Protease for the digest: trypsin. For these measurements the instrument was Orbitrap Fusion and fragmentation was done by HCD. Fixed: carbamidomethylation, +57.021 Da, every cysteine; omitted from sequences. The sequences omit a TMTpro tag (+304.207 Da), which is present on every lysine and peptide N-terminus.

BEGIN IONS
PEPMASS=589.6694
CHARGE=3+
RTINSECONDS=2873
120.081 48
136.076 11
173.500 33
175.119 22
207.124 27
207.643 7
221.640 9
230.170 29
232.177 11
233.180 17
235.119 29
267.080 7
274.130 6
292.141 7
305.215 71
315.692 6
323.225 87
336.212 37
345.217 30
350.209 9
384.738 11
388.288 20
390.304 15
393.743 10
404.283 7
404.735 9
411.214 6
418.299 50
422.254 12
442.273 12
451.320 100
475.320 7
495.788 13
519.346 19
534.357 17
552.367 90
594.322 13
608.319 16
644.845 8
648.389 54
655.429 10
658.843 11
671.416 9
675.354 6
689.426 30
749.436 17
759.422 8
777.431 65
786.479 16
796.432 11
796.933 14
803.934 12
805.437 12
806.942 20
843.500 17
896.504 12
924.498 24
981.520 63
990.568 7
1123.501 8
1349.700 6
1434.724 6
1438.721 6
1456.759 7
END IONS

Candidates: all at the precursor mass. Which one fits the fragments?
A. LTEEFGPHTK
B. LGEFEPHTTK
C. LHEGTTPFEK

A (LTEEFGPHTK). Totals of matched b and y ions: 20 for A, 8 for B and 6 for C.

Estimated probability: 0.99
Ion assignments:
imm F	120.08
PH-CO internal	207.12
PH internal	235.12
GPH internal	292.14
cleaved tag	305.22
y3-H2O 2+	336.21
y3 2+	345.22
y4-H2O 2+	384.74
a1	390.30
y4 2+	393.74
b1	418.30
y5 2+	422.25
y1	451.32
y6 2+	495.79
b2	519.35
y2-H2O	534.36
y2	552.37
b8 2+	608.32
b3	648.39
b9 2+	658.84
y3-H2O	671.42
y9 2+	675.35
y3	689.43
a4	749.44
b4-H2O	759.42
b4	777.43
y4	786.48
y5	843.50
a5	896.50
b5	924.50
b6	981.52
y6	990.57
y9	1349.70